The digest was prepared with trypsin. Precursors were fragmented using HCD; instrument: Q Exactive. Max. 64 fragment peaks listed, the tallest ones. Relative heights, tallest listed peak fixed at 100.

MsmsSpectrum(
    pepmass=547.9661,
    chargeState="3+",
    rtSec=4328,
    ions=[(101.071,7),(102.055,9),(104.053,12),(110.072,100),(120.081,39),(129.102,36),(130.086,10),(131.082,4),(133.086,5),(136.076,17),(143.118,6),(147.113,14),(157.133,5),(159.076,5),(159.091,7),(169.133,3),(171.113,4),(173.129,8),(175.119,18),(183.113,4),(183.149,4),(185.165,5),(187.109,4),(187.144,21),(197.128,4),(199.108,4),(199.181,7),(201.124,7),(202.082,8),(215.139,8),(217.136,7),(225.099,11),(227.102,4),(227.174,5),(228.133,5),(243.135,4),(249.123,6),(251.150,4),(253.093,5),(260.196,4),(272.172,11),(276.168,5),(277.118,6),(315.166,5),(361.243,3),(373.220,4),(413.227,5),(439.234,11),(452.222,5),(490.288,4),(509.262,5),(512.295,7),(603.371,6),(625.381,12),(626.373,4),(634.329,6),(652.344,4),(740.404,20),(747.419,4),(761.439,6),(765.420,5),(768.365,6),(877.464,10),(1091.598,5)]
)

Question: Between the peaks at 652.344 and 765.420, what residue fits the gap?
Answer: A difference of 113.076 is observed; it matches leucine or isoleucine (L/I), residue mass 113.084.

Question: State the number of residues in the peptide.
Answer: It has 14 residues.

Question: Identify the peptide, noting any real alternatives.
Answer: {"HSNIVTLHDIVHTR": "99%"}

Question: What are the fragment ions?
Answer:
110.072  imm. H
740.404  y6
175.119  y1
625.381  y5
439.234  y7²⁺
225.099  b2
877.464  y7
512.295  y4
634.329  b6-H2O
452.222  b4
315.166  int(SNI)
413.227  y3
509.262  b9²⁺
1091.598  y9
276.168  y2
765.420  b7
747.419  b7-H2O
652.344  b6

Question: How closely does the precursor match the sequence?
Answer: That is an error of +1.1 ppm, since the calculated m/z is 547.9655.

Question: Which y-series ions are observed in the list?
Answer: y1, y2, y3, y4, y5, y6, y7 and y9.

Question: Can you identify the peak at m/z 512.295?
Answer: You are looking at y4 at m/z 512.295, which corresponds to the last 4 residues (VHTR), charge 1+.

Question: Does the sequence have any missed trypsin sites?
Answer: No.